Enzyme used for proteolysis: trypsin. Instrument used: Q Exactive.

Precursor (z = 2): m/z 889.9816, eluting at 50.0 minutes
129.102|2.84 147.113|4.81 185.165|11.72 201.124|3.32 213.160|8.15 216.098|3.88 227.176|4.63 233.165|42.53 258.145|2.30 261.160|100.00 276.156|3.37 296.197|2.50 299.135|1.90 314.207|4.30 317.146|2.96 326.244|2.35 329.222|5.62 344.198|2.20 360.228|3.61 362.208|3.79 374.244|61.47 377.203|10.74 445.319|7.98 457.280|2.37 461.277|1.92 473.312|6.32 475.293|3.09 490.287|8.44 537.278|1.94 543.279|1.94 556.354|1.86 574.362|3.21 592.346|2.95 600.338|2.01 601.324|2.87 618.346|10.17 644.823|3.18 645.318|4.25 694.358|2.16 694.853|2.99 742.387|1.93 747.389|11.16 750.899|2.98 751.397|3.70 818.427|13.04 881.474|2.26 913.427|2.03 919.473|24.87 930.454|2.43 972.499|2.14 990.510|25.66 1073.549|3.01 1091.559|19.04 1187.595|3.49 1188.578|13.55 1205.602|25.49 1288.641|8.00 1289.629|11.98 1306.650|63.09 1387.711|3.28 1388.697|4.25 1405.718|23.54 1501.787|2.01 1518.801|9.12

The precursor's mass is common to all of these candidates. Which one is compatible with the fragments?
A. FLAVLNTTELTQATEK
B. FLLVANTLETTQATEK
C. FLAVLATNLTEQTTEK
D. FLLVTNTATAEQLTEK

D = FLLVTNTATAEQLTEK.

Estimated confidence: 0.99
Interpreted peaks:
- b2, 261.160
- y12, 1306.650
- b3, 374.244
- a2, 233.165
- y9, 990.510
- y11, 1205.602
- y8, 919.473
- y13, 1405.718
- y10, 1091.559
- y11-NH3, 1188.578
- y7, 818.427
- y12-H2O M+1, 1289.629
- internal LV-CO, 185.165
- y6, 747.389
- y3, 377.203
- y5, 618.346
- y14, 1518.801
- y4, 490.287
- internal LV, 213.160
- y12-H2O, 1288.641
- a4, 445.319
- b4, 473.312
- y1, 147.113
- internal LL, 227.176
- internal LVT, 314.207
- y12-NH3 2+, 645.318
- y13-NH3, 1388.697
- internal TN, 216.098
- y14-NH3 2+, 751.397
- y11-H2O, 1187.595
- y2, 276.156
- internal VT, 201.124
- y13-H2O, 1387.711
- b5, 574.362
- y12-H2O 2+, 644.823
- y10-H2O, 1073.549
- y13-NH3 2+, 694.853
- y14-H2O 2+, 750.899
- internal TNT, 317.146
- y5-NH3, 601.324
- y1-H2O, 129.102
- internal LVT-H2O, 296.197
- internal LLV, 326.244
- y2-H2O, 258.145
- parent-NH3 2+, 881.474
- y13-H2O 2+, 694.358
- y9-H2O, 972.499
- y14-NH3, 1501.787
- y5-H2O, 600.338
- y10-H2O 2+, 537.278
- internal TNT-H2O, 299.135
- b5-H2O, 556.354